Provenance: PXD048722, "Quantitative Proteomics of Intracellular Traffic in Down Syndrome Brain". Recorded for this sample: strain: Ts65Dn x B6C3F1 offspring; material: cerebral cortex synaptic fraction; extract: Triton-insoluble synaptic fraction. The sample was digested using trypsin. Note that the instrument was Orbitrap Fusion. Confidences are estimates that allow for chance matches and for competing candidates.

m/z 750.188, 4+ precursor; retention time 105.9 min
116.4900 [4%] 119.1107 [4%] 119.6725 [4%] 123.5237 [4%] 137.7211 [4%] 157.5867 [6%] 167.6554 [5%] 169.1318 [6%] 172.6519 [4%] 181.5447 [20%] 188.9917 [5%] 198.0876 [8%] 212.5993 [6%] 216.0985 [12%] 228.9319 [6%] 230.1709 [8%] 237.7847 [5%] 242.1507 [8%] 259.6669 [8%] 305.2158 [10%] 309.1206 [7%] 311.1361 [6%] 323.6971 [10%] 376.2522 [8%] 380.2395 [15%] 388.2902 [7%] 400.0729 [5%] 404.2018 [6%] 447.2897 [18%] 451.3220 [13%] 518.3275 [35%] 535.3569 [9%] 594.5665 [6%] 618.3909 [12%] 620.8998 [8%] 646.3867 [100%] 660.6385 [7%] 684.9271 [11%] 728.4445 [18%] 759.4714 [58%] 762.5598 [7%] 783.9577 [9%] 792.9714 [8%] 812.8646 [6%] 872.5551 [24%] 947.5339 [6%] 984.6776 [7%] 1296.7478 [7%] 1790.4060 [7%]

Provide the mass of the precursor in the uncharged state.
Mass (neutral) 2996.723 Da, computed as (m/z − 1.00728) × 4.

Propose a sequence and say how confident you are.
#1 (tmtpro)-AAAQLLQSQAQQSGAQQTK(tmtpro)K(tmtpro)	confident

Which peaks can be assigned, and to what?
451.32 [y1]; 984.68 [y3]; 620.90 [y5++]; 684.93 [y7++]; 728.44 [y8++]; 376.25 [b1]; 447.29 [b2]; 518.33 [b3]; 646.39 [b4]; 759.47 [b5]; 872.56 [b6]; 783.96 [y9-NH3++]; 947.53 [y12-NH3++]; 618.39 [a4]; 198.09 [internal QS-H2O]; 216.10 [internal QS]; 242.15 [internal QL]; 305.22 [intact tag]

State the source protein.
Septin-11 (Septin11, Q8C1B7), residues 400 to 419.

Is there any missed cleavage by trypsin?
Cleavage did not occur after K19; the total is 1.